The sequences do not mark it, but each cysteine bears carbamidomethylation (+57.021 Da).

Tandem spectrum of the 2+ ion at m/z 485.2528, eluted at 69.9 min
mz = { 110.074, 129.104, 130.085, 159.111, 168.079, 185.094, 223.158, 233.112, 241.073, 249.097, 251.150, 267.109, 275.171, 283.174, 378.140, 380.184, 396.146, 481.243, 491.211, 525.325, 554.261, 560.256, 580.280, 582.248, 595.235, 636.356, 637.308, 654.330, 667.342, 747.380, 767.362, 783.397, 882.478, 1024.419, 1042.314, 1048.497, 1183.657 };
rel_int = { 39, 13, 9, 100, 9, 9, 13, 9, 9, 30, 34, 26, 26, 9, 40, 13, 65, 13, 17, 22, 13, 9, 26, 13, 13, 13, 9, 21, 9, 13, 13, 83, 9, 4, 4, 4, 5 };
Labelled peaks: 110.074 [imm H], 130.085 [y1-NH3+], 159.111 [a2+], 249.097 [int EH-H2O], 251.150 [int HL], 267.109 [int EH], 275.171 [y3+], 525.325 [y5+], 582.248 [b5+], 636.356 [y6-H2O+], 783.397 [y7+], 882.478 [y8+]
What it could be: {"SVEEHLAGK": "near certain, 99%"}
Calculated mass: 968.4927 Da | Error: -1.7 ppm | Intensity explained: 53% | Cleavages seen: 5 of 8

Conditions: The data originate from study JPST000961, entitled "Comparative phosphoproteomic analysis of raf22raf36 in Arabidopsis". The sample derives from Arabidopsis thaliana. Digested with trypsin. Spectra from TripleTOF 5600.